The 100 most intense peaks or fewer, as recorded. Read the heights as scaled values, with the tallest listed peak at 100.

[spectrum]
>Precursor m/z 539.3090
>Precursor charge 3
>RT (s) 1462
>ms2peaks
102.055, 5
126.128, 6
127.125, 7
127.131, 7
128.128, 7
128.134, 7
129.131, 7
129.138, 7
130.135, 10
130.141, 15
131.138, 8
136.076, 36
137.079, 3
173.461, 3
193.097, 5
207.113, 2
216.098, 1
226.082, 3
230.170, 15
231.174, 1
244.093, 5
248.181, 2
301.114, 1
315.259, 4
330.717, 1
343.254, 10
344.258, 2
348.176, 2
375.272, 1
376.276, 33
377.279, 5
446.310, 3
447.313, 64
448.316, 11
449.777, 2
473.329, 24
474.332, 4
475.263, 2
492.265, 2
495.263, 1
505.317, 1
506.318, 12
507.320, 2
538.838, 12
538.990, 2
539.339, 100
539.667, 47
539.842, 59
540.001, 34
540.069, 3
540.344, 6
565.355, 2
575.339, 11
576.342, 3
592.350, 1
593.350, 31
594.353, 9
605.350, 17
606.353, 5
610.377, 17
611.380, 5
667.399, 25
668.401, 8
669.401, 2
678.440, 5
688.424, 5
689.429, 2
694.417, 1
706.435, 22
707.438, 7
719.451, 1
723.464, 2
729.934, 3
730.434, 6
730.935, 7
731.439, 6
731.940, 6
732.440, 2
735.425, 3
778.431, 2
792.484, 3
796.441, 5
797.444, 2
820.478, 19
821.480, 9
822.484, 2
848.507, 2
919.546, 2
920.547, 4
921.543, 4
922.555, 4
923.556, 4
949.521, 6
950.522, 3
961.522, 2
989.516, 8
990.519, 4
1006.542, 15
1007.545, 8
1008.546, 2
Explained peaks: 447.313 -> y2, 136.076 -> immonium Y, 376.276 -> y1, 593.350 -> b3, 667.399 -> y4, 706.435 -> b4, 820.478 -> b5, 610.377 -> y3, 230.170 -> cleaved tag, 1006.542 -> b7, 130.141 -> reporter ion, 506.318 -> b2, 448.316 -> y2 isotope, 575.339 -> b3-H2O, 343.254 -> b1, 130.135 -> reporter ion, 594.353 -> b3 isotope, 821.480 -> b5 isotope, 1007.545 -> b7 isotope, 131.138 -> reporter ion, 668.401 -> y4 isotope, 989.516 -> b7-NH3, 129.138 -> reporter ion, 707.438 -> b4 isotope, 128.128 -> reporter ion, 127.131 -> reporter ion, 129.131 -> reporter ion, 128.134 -> reporter ion, 127.125 -> reporter ion, 126.128 -> reporter ion, 949.521 -> b6, 244.093 -> int NE, 688.424 -> b4-H2O, 377.279 -> y1 isotope, 102.055 -> immonium E, 611.380 -> y3 isotope, 678.440 -> a4, 796.441 -> y5, 315.259 -> a1, 990.519 -> b7-NH3 isotope, 226.082 -> int NE-H2O, 576.342 -> b3-H2O isotope, 950.522 -> b6 isotope, 792.484 -> a5, 137.079 -> immonium Y isotope, 507.320 -> b2 isotope, 565.355 -> a3, 778.431 -> y5-H2O, 1008.546 -> b7 2nd isotope, 797.444 -> y5 isotope, 689.429 -> b4-H2O isotope, 344.258 -> b1 isotope, 822.484 -> b5 2nd isotope, 669.401 -> y4 2nd isotope, 216.098 -> int NE-CO, 301.114 -> int NEG, 231.174 -> cleaved tag isotope
Putative peptide: (tmt)-IYSLNEGYAK(tmt) [confident]
Modifications: a TMT 6/10/11-plex tag on the N-terminus and a TMT 6/10/11-plex tag on K10; Molecular formula: C69[13C]8H120N14[15N]2O21; Calculated mass: 1614.9023 Da; Intensity explained: 57%; Bonds covered: 9 of 9; Species: Homo sapiens; Precursor neutral mass: 1614.905 Da; Order not shown by the fragments: none

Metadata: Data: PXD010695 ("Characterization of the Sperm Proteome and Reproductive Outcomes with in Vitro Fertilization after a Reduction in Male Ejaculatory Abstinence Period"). This one is from Homo sapiens. The study asks why semen from a short ejaculatory abstinence gives better sperm quality and IVF outcomes. Normal men gave a semen sample after 3–7 days of abstinence and a second one after 1–3 hours, and sperm proteomes and protein lysine modifications were compared between the two abstinence periods. Conditions of this sample: material: sperm from semen; clinical group: normal. Proteolysis was carried out with trypsin. Spectra were acquired by HCD fragmentation; the instrument was Orbitrap Fusion.